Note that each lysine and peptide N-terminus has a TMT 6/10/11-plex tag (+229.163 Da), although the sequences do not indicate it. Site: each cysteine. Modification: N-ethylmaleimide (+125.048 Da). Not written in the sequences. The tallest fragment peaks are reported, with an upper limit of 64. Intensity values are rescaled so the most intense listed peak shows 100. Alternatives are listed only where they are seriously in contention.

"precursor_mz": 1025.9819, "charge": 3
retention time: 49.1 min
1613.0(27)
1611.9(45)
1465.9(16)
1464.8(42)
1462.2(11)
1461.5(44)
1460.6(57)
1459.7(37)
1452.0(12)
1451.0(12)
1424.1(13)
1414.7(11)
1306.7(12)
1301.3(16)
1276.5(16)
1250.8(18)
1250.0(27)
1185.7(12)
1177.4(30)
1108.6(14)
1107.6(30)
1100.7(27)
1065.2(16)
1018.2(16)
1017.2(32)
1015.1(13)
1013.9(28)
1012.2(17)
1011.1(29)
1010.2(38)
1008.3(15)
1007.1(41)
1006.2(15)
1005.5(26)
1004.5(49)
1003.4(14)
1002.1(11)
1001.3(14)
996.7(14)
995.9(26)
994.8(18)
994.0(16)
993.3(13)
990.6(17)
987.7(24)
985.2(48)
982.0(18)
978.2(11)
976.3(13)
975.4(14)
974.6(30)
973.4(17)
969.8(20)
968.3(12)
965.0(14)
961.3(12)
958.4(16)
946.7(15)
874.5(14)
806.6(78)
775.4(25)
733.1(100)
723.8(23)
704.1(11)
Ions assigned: 1107.6 is y(8); 1464.8 is y(9); 733.1 is y(9)++; 1185.7 is b(4); 1611.9 is b(8); 806.6 is b(8)++; 985.2 is b(9)++; 1177.4 is b(13)++; 1301.3 is b(15)++; 1108.6 is y(8) M+1; 1465.9 is y(9) M+1; 1613.0 is b(8) M+1
Top candidate: KIQKPTLDKPSAETFVK [about even]
Neutral mass: 3074.924 Da

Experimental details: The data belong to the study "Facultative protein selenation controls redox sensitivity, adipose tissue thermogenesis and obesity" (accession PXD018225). This sample is of Mus musculus origin. The peptides come from proteins digested with trypsin. Instrument: LTQ Orbitrap Velos, CID. Fragment tolerance: 0.5 m/z.